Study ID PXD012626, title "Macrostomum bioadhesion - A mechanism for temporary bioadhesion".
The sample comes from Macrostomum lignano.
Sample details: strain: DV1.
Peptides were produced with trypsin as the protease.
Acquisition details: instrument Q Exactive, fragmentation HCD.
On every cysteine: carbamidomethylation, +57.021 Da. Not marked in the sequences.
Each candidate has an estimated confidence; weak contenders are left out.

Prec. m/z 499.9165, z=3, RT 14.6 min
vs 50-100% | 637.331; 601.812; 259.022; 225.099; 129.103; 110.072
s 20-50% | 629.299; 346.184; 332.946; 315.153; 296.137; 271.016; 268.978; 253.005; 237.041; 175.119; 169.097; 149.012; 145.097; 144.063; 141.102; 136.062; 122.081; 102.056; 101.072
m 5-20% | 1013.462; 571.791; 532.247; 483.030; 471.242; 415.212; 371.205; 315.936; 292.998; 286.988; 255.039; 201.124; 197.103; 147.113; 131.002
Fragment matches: 175.119 [y1]; 346.184 [y3]; 532.247 [y5]; 629.299 [y6]; 315.153 [y6(2+)]; 1013.462 [y10]; 201.124 [a2]; 101.072 [Imm-Q]; 102.056 [Imm-E]
Sequences that fit: {"VEQKPESAPADGNR": 0.90}
Modifications: none
Monoisotopic mass: 1496.7219 Da
Precursor mass error: +3.8 ppm
Matched intensity: 17%
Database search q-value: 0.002
Order not shown by the fragments: V1-K4, P5-A8, A10-D11, G12-N13